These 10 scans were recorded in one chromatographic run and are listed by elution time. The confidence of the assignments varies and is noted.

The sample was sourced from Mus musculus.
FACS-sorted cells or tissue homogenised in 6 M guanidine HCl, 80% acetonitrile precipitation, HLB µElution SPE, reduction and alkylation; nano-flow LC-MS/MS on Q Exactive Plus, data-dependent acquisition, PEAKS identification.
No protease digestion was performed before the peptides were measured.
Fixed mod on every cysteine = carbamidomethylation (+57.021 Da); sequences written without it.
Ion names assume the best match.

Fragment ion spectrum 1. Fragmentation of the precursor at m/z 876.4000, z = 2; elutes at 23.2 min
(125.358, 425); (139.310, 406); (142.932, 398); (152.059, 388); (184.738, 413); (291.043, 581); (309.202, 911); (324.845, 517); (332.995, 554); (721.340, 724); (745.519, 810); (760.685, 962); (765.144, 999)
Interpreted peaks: none
Leading candidate: not identified

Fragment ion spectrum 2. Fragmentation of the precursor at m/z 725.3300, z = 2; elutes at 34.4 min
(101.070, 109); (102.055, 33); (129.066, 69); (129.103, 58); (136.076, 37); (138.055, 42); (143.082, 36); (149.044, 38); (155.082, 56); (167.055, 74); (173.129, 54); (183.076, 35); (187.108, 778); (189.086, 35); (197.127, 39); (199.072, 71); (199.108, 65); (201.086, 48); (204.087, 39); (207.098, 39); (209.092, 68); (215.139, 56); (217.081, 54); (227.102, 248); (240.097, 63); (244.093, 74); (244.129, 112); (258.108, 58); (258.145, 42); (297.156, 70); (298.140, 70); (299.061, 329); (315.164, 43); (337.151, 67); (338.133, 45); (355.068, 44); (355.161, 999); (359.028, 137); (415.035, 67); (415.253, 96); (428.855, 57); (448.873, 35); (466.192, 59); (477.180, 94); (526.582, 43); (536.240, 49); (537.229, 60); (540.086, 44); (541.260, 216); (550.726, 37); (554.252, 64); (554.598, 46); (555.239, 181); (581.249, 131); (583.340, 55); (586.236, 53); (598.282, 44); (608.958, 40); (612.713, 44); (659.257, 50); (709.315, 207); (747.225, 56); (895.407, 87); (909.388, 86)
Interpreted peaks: none
Leading candidate: unknown

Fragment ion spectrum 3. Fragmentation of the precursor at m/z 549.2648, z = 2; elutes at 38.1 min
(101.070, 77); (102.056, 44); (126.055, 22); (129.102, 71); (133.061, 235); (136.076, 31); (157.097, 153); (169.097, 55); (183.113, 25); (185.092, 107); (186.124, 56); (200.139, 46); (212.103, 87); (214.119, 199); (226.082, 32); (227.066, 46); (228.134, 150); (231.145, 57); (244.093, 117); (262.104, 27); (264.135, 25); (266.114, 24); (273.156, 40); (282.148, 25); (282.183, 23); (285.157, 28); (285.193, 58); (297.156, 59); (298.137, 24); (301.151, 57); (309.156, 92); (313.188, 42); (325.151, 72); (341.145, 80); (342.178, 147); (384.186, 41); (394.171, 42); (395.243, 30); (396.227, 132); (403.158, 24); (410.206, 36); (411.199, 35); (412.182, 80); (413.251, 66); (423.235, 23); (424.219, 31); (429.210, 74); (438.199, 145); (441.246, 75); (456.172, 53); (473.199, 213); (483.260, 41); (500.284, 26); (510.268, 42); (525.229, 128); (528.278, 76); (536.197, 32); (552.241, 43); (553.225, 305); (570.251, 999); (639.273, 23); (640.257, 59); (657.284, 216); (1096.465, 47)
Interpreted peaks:
y1 133.06
y2 262.10
y4 473.20
y5 570.25
y6 657.28
b3 214.12
b4 342.18
b5 441.25
b6 528.28
y2-H2O 244.09
y4-NH3 456.17
y5-H2O 552.24
y5-NH3 553.23
y6-H2O 639.27
y6-NH3 640.26
b4-NH3 325.15
b5-H2O 423.24
b5-NH3 424.22
b6-H2O 510.27
a3 186.12
a5 413.25
a6 500.28
int. GV-CO 129.10
int. GV 157.10
int. SP 185.09
int. VQ-CO 200.14
int. PN 212.10
int. VQ 228.13
int. GVQ 285.16
int. PPN 309.16
int. PNE 341.15
int. PPNE 438.20
immonium Q 101.07
immonium E 102.06
Leading candidate: GGVQVSPPNEN
Certainty: very likely, 90%
Not ruled out: none close
Molecular formula: C45H72N14O18 | Monoisotopic mass: 1096.5149 Da | Mass error: +0.1 ppm | Stretches of unproven order: G1-V3, P8-N9

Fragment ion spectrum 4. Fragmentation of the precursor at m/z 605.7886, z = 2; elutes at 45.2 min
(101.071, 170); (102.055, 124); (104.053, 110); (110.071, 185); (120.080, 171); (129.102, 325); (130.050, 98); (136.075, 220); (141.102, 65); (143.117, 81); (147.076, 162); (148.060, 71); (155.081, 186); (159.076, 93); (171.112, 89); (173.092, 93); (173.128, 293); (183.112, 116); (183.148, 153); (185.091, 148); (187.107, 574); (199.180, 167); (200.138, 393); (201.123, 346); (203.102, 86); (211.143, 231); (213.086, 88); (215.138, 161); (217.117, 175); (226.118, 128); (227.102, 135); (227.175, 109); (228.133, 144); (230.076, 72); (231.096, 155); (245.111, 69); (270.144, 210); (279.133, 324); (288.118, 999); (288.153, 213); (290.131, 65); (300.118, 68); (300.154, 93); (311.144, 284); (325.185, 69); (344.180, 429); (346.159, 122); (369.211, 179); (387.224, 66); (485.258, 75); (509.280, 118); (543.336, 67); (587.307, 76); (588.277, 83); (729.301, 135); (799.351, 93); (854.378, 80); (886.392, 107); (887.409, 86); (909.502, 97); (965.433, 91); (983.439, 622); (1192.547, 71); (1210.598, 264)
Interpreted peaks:
y8 799.35
y9 886.39
y10 983.44
b2 228.13
b3 325.19
y10-H2O 965.43
a2 200.14
immonium H 110.07
Leading candidate: NLPSDGSAVDVH
Certainty: likely, 65%
Not ruled out: other [long shot, 35%]

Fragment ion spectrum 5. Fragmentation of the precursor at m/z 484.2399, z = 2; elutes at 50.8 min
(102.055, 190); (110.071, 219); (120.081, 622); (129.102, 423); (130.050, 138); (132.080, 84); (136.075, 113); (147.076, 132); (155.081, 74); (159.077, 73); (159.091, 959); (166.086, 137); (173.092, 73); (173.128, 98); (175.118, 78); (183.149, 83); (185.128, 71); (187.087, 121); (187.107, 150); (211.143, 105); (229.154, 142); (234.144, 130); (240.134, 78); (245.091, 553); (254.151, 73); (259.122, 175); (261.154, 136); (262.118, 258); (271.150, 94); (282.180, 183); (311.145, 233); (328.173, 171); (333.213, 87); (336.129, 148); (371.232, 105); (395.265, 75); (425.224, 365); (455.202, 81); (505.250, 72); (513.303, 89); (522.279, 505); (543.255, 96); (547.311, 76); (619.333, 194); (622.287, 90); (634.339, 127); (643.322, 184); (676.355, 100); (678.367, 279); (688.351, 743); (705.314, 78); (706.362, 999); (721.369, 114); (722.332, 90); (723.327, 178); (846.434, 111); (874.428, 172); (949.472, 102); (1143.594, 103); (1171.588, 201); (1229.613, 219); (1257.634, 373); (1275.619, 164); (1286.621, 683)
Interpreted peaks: none
Leading candidate: not identified

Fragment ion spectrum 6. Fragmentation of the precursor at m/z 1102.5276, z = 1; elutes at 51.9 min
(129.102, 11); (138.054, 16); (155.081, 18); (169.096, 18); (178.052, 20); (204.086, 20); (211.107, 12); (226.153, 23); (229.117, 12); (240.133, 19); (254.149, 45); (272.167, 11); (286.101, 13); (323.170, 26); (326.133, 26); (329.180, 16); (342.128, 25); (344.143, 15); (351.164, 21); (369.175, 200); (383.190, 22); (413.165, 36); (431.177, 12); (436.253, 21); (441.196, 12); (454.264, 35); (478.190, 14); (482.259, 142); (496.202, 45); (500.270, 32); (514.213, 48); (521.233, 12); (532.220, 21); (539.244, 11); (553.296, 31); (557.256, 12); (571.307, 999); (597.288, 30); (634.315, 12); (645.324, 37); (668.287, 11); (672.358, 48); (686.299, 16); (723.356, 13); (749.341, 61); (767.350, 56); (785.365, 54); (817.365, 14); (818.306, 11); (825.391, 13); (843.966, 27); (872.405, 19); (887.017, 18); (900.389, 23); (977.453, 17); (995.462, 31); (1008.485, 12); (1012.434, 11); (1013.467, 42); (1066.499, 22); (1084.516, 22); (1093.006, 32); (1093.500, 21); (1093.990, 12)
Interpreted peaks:
y6 571.31
y7 672.36
b2 229.12
b3 344.14
b4 431.18
b5 532.22
b7 686.30
b8 785.37
b9 900.39
b10 1013.47
y6-H2O 553.30
b5-H2O 514.21
b7-H2O 668.29
b8-H2O 767.35
b10-H2O 995.46
parent-H2O 1084.52
int. PG 155.08
int. PGV 254.15
int. PGVD 369.18
int. PGVDL 482.26
Leading candidate: EVDSTPGVDLA
Certainty: near certain, 99%
Not ruled out: none close
Molecular formula: C46H75N11O20 | Monoisotopic mass: 1101.5190 Da | Mass error: +1.2 ppm | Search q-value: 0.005 | Stretches of unproven order: E1-V2, P6-G7

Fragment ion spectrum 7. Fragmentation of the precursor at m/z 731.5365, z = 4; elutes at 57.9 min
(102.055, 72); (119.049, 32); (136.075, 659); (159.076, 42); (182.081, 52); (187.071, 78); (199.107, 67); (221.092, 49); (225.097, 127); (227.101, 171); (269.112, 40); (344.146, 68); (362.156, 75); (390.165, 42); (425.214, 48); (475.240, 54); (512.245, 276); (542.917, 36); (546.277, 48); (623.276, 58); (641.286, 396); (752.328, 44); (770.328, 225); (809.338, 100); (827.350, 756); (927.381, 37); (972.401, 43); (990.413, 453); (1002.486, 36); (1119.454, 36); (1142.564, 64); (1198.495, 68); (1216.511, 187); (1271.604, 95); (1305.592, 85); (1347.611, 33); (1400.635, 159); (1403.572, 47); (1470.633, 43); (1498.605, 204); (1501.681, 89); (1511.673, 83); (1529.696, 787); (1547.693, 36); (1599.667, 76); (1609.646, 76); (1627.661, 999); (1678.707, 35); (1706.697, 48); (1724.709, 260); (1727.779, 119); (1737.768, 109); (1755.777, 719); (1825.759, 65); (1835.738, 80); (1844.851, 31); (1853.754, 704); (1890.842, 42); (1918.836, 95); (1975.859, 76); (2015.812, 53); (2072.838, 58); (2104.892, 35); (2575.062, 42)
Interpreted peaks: none
Leading candidate: no reliable match

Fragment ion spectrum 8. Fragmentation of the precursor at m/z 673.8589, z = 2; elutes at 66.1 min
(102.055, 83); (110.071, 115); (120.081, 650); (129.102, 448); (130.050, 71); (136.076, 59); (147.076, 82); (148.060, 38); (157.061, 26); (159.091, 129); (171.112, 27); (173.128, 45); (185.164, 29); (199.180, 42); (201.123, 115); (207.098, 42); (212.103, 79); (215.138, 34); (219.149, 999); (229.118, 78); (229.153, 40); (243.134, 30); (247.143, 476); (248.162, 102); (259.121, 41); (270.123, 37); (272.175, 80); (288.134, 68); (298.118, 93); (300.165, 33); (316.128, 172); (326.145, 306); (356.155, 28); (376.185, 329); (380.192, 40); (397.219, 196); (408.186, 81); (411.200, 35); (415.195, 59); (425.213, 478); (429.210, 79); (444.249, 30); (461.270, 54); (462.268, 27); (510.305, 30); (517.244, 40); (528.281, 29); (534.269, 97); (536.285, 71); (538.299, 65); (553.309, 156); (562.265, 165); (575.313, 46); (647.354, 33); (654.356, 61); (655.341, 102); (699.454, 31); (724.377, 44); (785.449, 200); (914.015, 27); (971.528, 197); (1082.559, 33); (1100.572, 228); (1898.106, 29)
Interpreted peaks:
y2 248.16
y4 461.27
y5 575.31
y7 785.45
y8 971.53
y9 1100.57
b2 247.14
b3 376.19
b4 562.27
y1-H2O 102.06
y6-H2O 654.36
y6-NH3 655.34
y9-H2O 1082.56
a2 219.15
a4 534.27
int. VE-CO 201.12
int. PN 212.10
int. VE 229.12
int. EW-CO 288.13
int. EW-H2O 298.12
int. EW 316.13
int. PNN 326.15
int. EWI-H2O 411.20
int. VEW 415.20
int. PNNV 425.21
int. EWI 429.21
int. VEWI 528.28
int. PNNVK 553.31
immonium F 120.08
immonium W 159.09
Leading candidate: FVEWIPNNVKT
Certainty: near certain, 98%
Not ruled out: none close
Molecular formula: C64H95N15O17 | Monoisotopic mass: 1345.7030 Da | Mass error: +0.2 ppm | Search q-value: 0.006 | Stretches of unproven order: F1-V2, I5-P6, N8-V9, K10-T11

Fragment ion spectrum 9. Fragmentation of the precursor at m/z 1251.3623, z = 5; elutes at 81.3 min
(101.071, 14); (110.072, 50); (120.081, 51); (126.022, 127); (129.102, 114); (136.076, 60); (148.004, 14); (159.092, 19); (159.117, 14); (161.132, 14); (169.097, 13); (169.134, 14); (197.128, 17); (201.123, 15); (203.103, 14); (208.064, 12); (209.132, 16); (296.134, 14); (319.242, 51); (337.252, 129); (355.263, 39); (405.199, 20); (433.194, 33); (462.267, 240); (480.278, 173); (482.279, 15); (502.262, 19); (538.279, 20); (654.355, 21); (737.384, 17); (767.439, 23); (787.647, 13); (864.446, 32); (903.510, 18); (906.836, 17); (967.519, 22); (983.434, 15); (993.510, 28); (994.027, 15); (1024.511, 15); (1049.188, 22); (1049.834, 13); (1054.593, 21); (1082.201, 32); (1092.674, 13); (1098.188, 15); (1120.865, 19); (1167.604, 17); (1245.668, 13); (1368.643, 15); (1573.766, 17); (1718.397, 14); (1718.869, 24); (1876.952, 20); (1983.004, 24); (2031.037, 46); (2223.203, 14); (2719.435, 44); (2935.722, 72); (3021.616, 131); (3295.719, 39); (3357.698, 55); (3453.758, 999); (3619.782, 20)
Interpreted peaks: none
Leading candidate: not identified

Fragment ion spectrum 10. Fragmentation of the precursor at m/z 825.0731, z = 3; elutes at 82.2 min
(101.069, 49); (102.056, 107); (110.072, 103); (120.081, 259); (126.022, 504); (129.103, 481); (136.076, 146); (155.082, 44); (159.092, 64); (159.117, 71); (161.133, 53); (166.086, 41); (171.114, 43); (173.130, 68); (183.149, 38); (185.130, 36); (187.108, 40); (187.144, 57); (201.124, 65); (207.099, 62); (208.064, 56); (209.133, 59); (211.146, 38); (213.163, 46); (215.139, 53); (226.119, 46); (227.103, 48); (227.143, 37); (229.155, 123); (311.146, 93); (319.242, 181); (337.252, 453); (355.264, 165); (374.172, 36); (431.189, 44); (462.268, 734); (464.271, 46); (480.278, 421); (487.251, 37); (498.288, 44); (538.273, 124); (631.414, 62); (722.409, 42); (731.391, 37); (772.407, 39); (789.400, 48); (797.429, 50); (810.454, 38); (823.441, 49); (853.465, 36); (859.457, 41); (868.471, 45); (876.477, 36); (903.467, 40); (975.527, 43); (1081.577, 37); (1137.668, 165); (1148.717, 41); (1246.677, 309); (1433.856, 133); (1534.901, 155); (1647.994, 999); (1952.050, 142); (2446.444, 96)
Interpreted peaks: none
Leading candidate: unknown